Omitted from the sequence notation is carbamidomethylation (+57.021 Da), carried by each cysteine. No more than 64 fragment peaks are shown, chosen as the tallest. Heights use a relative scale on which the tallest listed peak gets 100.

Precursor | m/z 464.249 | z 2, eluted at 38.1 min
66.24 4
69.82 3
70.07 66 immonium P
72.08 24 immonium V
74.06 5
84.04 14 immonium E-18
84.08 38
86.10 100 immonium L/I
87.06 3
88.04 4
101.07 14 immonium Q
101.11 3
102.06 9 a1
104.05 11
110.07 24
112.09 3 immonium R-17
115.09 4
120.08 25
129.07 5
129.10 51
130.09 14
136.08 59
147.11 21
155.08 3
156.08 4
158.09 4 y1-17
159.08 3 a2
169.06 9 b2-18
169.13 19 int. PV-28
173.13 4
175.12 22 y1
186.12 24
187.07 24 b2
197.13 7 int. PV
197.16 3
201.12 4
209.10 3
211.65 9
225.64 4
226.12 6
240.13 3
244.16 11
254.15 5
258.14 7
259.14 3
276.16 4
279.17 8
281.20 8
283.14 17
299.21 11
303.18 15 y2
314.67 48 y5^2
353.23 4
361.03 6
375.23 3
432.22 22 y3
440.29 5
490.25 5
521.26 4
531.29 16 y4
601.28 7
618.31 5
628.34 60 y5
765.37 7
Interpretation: EGLPVEQR - 99%
Modified residues: none
Chemical formula: C39H66N12O14
Explained intensity: 51%
Bonds covered: 6 of 7
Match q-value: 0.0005
Organism: Mus musculus
Observed mass: 926.483 Da

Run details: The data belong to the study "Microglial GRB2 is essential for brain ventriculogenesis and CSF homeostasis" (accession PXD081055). The analysed material came from Mus musculus. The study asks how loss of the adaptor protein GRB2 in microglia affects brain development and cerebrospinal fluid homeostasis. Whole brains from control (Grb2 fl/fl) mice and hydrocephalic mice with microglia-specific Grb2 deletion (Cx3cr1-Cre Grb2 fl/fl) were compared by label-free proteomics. Sample details: material: whole brain; genotype: wild type (Grb2 fl/fl control). enzyme=trypsin. Setup: Q Exactive Plus, HCD.